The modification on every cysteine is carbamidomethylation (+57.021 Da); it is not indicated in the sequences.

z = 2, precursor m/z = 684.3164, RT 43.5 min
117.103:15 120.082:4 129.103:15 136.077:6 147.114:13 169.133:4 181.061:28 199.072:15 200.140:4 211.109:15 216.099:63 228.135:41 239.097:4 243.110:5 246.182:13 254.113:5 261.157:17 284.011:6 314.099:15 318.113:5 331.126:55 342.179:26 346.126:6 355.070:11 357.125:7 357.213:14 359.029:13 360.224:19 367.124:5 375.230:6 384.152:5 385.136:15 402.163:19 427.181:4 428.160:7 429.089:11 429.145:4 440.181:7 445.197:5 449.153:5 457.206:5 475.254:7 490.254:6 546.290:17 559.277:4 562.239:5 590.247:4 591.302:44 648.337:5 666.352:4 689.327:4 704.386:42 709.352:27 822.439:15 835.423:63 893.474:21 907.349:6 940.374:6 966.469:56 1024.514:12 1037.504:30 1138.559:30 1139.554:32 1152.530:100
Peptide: SQDAMMITDEVK, firm
Calculated monoisotopic mass: 1366.6109 Da
Protein: Coiled-coil domain-containing protein 183 (CCDC183, Q5T5S1)
Protein's organism: Homo sapiens
Stretches of unproven order: S1-Q2
Ion assignments: {"y(10)": 1152.530, "y(7)": 835.423, "b(2)": 216.099, "y(8)": 966.469, "b(3)": 331.126, "y(5)": 591.302, "y(6)": 704.386, "y(9)": 1037.504, "b(4)": 402.163, "b(4)-NH3": 385.136, "b(3)-NH3": 314.099, "b(2)-NH3": 199.072, "y(1)-H2O": 129.103, "y(3)-H2O": 357.213, "y(2)": 246.182, "y(1)": 147.114, "y(3)": 375.230, "y(4)": 490.254, "internal-TDE": 346.126, "internal-DAM": 318.113, "internal-DAMM": 449.153, "internal-TDEV": 445.197, "b(4)-H2O": 384.152}

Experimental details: The origin of the sample is Homo sapiens. Frag. method: HCD.